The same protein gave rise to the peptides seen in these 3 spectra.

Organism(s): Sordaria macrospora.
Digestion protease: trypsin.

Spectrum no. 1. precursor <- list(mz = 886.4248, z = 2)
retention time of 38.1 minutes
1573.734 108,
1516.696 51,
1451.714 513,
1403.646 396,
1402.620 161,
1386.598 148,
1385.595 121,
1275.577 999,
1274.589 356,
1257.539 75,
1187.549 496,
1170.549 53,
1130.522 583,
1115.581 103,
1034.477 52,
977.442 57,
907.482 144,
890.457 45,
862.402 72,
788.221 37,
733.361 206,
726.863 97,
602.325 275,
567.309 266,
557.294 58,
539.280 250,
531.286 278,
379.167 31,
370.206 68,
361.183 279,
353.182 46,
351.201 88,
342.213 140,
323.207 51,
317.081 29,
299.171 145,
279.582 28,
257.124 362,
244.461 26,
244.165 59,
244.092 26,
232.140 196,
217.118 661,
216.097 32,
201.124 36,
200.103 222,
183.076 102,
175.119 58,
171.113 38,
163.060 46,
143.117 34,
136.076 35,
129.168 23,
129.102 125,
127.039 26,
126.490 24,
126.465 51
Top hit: AQGLQSGPGNEMAGIEGR
Estimated confidence: 0.99
Identified fragments: y1 (175.119) | y2 (232.140) | y3 (361.183) | y5 (531.286) | y6 (602.325) | y7 (733.361) | y8 (862.402) | y11 (1130.522) | y12 (1187.549) | y13 (1274.589) | y14 (1402.620) | b2 (200.103) | b3 (257.124) | b4 (370.206) | y13-NH3 (1257.539) | y14-NH3 (1385.595) | b2-NH3 (183.076) | b4-NH3 (353.182) | a4 (342.213) | int. GL-CO (143.117) | int. GL (171.113) | int. QS (216.097) | int. NE (244.092) | int. QGL (299.171) | y14-NH3 isotope (1386.598)

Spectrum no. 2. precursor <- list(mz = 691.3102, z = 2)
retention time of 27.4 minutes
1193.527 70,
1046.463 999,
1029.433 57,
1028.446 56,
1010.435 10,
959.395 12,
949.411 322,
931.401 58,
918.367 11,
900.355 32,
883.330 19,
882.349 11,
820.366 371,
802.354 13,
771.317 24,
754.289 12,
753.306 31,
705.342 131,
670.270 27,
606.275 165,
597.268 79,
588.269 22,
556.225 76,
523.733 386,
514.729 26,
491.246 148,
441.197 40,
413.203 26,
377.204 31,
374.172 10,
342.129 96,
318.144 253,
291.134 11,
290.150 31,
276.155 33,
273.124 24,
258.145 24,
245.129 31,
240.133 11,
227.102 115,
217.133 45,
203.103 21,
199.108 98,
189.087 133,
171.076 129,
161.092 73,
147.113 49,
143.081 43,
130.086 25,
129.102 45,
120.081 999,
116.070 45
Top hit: STFPEDVDNTEK
Estimated confidence: 0.99
Identified fragments: y1 (147.113) | y2 (276.155) | y3 (377.204) | y4 (491.246) | y5 (606.275) | y6 (705.342) | y7 (820.366) | y8 (949.411) | y9 (1046.463) | y9 2+ (523.733) | y10 (1193.527) | y10 2+ (597.268) | b2 (189.087) | y1-H2O (129.102) | y1-NH3 (130.086) | y2-H2O (258.145) | y7-H2O (802.354) | y8-H2O (931.401) | y9-H2O (1028.446) | y9-NH3 (1029.433) | y9-H2O 2+ (514.729) | b2-H2O (171.076) | b3-H2O (318.144) | a2 (161.092) | int. PE-CO (199.108) | int. FP-CO (217.133) | int. PE (227.102) | int. FP (245.129) | int. PED (342.129) | int. FPE (374.172) | int. PEDV (441.197) | int. PEDVD (556.225) | int. PEDVDN (670.270) | F immonium (120.081)

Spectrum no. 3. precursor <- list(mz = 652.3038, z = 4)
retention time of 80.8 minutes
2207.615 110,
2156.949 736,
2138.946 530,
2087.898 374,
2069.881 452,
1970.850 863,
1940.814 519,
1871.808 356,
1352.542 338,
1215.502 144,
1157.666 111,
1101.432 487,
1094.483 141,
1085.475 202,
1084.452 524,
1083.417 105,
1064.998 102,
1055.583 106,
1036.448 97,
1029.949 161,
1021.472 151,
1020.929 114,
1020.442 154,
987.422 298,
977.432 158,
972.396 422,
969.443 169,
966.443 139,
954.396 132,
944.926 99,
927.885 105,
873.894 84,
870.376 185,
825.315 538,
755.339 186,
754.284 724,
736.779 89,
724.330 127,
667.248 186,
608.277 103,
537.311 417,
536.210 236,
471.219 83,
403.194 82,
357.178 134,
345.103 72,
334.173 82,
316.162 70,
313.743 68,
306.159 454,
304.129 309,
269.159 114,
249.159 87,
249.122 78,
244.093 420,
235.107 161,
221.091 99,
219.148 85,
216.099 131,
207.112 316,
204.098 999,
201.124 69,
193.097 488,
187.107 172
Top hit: NELNHFDVDMHKFEDVVSFVAN
Estimated confidence: 0.99
Identified fragments: y2 (204.098) | b2 (244.093) | b3 (357.178) | b4 (471.219) | b5 (608.277) | b6 (755.339) | b7 (870.376) | b8 (969.443) | b9 (1084.452) | b10 (1215.502) | b11 (1352.542) | b15 (1871.808) | b16 (1970.850) | b18 (2156.949) | b15-NH3 2+ (927.885) | b16-NH3 2+ (977.432) | b18-H2O (2138.946) | a2 (216.099) | int. VSF-H2O (316.162) | int. VSF (334.173)

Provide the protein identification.
Uncharacterized protein (SMACR_03939, A0A8S9A350).

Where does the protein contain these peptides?
NELNHFDVDMHKFEDVVSFVAN (109-130), STFPEDVDNTEK (165-176), AQGLQSGPGNEMAGIEGR (252-269).

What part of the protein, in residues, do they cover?
They cover 52 of 542 residues (10%).